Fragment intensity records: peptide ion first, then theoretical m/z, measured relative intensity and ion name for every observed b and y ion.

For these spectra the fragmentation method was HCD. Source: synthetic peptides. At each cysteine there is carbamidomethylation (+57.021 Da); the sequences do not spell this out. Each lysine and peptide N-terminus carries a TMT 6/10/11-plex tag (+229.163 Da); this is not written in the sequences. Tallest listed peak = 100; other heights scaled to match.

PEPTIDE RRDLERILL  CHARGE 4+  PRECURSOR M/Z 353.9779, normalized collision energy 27
132.1019 13 "y1"
181.4623 2 "b2^3"
219.8046 100 "b3^3"
245.1860 3 "y2"
271.6898 3 "b2^2"
300.5135 3 "b5^3"
329.2033 3 "b3^2"
343.2135 2 "y8^3"
352.5472 37 "b6^3"
390.2419 12 "b7^3"
427.9366 18 "b8^3"
450.2667 2 "b5^2"
514.3712 2 "y4"
528.3172 3 "b6^2"
584.8593 1 "b7^2"
643.4138 8 "y5"
756.4978 26 "y6"

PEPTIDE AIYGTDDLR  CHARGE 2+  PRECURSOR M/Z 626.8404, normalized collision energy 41
175.1190 67 "y1"
288.2030 100 "y2"
301.2073 53 "b1"
403.2299 11 "y3"
414.2914 26 "b2"
577.3547 11 "b3"
634.3762 7 "b4"
676.3260 4 "y6"
735.4238 2 "b5"
839.3893 4 "y7"
850.4508 7 "b6"
952.4734 3 "y8"
965.4777 12 "b7"

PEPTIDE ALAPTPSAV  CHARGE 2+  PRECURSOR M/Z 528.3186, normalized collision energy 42
118.0863 6 "y1"
189.1234 8 "y2"
276.1554 2 "y3"
301.2073 21 "b1"
373.2082 7 "y4"
414.2914 42 "b2"
485.3285 100 "b3"
582.3813 7 "b4"
683.4290 29 "b5"
867.5137 1 "b7"

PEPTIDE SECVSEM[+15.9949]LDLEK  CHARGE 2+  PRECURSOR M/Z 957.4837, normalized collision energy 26
317.2022 13 "b1"
376.2757 59 "y1"
446.2448 35 "b2"
505.3183 13 "y2"
606.2755 13 "b3"
618.4024 100 "y3"
705.3439 29 "b4"
733.4293 16 "y4"
792.3759 9 "b5"
846.5134 9 "y5"
921.4185 24 "b6"
993.5488 10 "y6"
1068.4539 4 "b7"
1181.5380 8 "b8"
1209.6234 22 "y8"
1296.5649 52 "b9"
1308.6919 6 "y9"
1409.6489 7 "b10"
1468.7225 13 "y10"
1538.6915 21 "b11"

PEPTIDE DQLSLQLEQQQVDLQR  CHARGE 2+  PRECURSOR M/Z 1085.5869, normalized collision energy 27
175.1190 40 "y1"
345.1971 100 "b1"
416.2616 100 "y3"
473.2557 20 "b2"
531.2885 20 "y4"
586.3398 40 "b3"
673.3718 20 "b4"
786.4559 20 "b5"
914.5145 40 "b6"
1014.5327 20 "y8"
1027.5985 20 "b7"
1156.6411 20 "b8"

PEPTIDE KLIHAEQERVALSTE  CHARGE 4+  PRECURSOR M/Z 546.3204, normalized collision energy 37
148.0604 100 "y1"
249.1081 40 "y2"
294.2177 18 "b1^2"
317.5566 11 "b4^3"
336.1401 1 "y3"
341.2356 4 "b5^3"
350.7597 46 "b2^2"
384.2498 8 "b6^3"
407.3018 77 "b3^2"
426.9360 2 "b7^3"
469.9502 3 "b8^3"
475.8312 56 "b4^2"
511.3498 14 "b5^2"
521.9839 41 "b9^3"
555.0067 25 "b10^3"
575.8711 16 "b6^2"
578.6857 82 "b11^3"
587.4281 5 "b1"
616.3804 37 "b12^3"
639.9003 4 "b7^2"
645.3911 27 "b13^3"
679.0737 3 "b14^3"
700.5121 6 "b2"
704.4216 10 "b8^2"
782.4722 1 "b9^2"
813.5963 6 "b3"
832.0064 5 "b10^2"
867.5250 11 "b11^2"
924.0670 3 "b12^2"
1032.5320 2 "y9"

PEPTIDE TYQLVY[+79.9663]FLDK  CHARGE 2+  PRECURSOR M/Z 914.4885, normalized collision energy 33
331.2179 28 "b1"
376.2757 100 "y1"
491.3027 21 "y2"
494.2812 25 "b2"
604.3867 12 "y3"
622.3398 41 "b3"
735.4238 33 "b4"
749.3832 1 "y9^2"
751.4551 17 "y4"
834.4922 32 "b5"
994.4848 22 "y5"
1077.5220 11 "b6"
1093.5532 16 "y6"
1206.6373 15 "y7"
1224.5903 6 "b7"
1334.6959 2 "y8"
1337.6744 6 "b8"
1452.7013 23 "b9"
1497.7592 8 "y9"

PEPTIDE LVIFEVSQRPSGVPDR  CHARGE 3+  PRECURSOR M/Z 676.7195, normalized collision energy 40
175.1190 100 "y1"
290.1459 1 "y2"
343.2543 39 "b1"
364.1903 4 "y7^2"
387.1987 17 "y3"
442.2408 3 "y8^2"
442.3227 41 "b2"
486.2671 2 "y4"
506.2701 3 "y9^2"
543.2885 7 "y5"
549.7861 3 "y10^2"
555.4067 37 "b3"
599.3204 21 "y11^2"
630.3206 7 "y6"
651.3926 10 "b9^2"
663.8417 3 "y12^2"
702.4752 22 "b4"
727.3734 57 "y7"
737.3759 7 "y13^2"
743.4350 2 "b11^2"
771.9457 16 "b12^2"
793.9179 11 "y14^2"
821.4799 12 "b13^2"
831.5178 38 "b5"
843.4521 18 "y15^2"
927.5198 24 "b15^2"
930.5862 11 "b6"
1017.6182 5 "b7"
1145.6768 3 "b8"

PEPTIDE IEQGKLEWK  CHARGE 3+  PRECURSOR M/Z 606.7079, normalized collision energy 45
343.2543 78 "b1"
376.2757 84 "y1"
472.2969 89 "b2"
507.8210 23 "b5^2"
562.3550 100 "y2"
564.3631 10 "b6^2"
581.3734 4 "y5^2"
600.3555 36 "b3"
609.8842 10 "y6^2"
628.8843 19 "b7^2"
657.3769 37 "b4"
673.9135 10 "y7^2"
691.3976 51 "y3"
721.9240 5 "b8^2"
738.4348 15 "y8^2"
804.4817 42 "y4"
1014.6348 8 "b5"

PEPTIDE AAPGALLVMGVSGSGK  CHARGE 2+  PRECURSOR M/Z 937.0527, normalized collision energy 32
301.2073 62 "b1"
372.2444 100 "b2"
376.2757 88 "y1"
433.2972 12 "y2"
577.3507 25 "y4"
597.3558 25 "b5"
664.3827 38 "y5"
710.4398 25 "b6"
751.4341 12 "y14^2"
820.4726 50 "y7"
823.5239 38 "b7"
922.5923 25 "b8"
951.5131 62 "y8"
1050.5815 38 "y9"
1053.6328 12 "b9"
1163.6655 25 "y10"
1501.8610 50 "y14"
1572.8981 12 "y15"

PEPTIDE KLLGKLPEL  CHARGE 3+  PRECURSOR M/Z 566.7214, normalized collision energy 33
261.1445 3 "y2"
294.2177 41 "b1^2"
350.7597 51 "b2^2"
358.1973 67 "y3"
407.3018 100 "b3^2"
435.8125 10 "b4^2"
471.2813 8 "y4"
587.4281 8 "b1"
614.4414 44 "b5^2"
670.9835 72 "b6^2"
784.0311 5 "b8^2"
885.5607 46 "y6"
998.6448 18 "y7"
1111.7288 10 "y8"

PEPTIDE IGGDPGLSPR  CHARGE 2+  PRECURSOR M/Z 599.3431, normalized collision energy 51
175.1190 41 "y1"
272.1717 38 "y2"
343.2543 20 "b1"
359.2037 7 "y3"
400.2757 12 "b2"
457.2972 14 "b3"
472.2878 3 "y4"
529.3093 3 "y5"
572.3242 91 "b4"
626.3621 100 "y6"
669.3769 4 "b5"
726.3984 24 "b6"

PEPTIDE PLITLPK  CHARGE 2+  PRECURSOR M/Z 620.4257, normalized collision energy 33
327.2230 2 "b1"
376.2757 7 "y1"
440.3070 41 "b2"
473.3285 100 "y2"
553.3911 45 "b3"
586.4125 17 "y3"
654.4388 25 "b4"
687.4603 38 "y4"
767.5228 26 "b5"
800.5443 13 "y5"
913.6284 4 "y6"